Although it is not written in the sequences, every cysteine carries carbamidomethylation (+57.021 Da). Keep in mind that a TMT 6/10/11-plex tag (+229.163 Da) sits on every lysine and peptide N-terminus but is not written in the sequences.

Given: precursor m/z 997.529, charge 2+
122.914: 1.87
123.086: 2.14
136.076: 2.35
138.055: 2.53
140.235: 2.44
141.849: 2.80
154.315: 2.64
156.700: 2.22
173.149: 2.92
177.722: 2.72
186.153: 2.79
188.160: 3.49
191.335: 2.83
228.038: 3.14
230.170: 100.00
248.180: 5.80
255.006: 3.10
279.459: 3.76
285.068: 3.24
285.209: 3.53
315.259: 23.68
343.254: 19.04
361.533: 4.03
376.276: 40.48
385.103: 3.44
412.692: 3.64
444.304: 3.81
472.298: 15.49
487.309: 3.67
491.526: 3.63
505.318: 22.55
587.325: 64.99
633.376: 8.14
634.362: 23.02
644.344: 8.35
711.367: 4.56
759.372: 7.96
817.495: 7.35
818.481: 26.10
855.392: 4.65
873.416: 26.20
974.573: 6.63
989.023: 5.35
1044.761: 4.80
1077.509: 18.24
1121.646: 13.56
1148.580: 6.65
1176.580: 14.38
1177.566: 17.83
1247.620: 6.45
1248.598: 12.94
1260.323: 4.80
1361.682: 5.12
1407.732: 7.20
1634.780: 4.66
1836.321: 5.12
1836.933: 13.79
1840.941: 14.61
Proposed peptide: IEDGNDFGVAIQ(+0.98)EK (prob. 55%); or none of these (prob. 45%)
Measured neutral mass: 1993.043 Da
Peak identities:
mz,ion
230.170,tag ion
587.325,b3
376.276,y1
873.416,b6
818.481,y5
315.259,a1
634.362,y3
505.318,y2
343.254,b1
1077.509,b8
472.298,b2
1176.580,b9
1121.646,y8
644.344,b4
1407.732,y11
1148.580,a9
974.573,y7
1247.620,b10
989.023,precursor-NH3++
1634.780,y13-NH3
444.304,a2
487.309,y2-H2O

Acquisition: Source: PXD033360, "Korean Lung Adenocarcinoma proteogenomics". Sample source (organism): Homo sapiens. Digestion protease: trypsin. The mass spectrometer used was Q Exactive, with HCD as the fragmentation method.